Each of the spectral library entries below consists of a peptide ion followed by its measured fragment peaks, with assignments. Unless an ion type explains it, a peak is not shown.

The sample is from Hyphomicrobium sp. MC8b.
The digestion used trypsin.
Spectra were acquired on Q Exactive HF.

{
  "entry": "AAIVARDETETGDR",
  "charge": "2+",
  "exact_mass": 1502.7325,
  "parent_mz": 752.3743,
  "ms2": {"143.082": [89, "b2"],"158.092": [103, "y1-NH3"],"175.119": [999, "y1"],"256.165": [450, "b3"],"330.140": [107, "y3-NH3"],"448.216": [351, "y4"],"678.308": [88, "y6"],"697.395": [88, "b7"],"743.365": [301, "p-H2O^2"],"807.348": [252, "y7"],"922.368": [289, "y8"],"1028.538": [84, "a10"],"1056.536": [303, "b10"],"1132.486": [316, "y10-NH3"],"1231.561": [238, "y11-NH3"],"1329.627": [376, "b13"]}
}
Certainty: near certain, 99%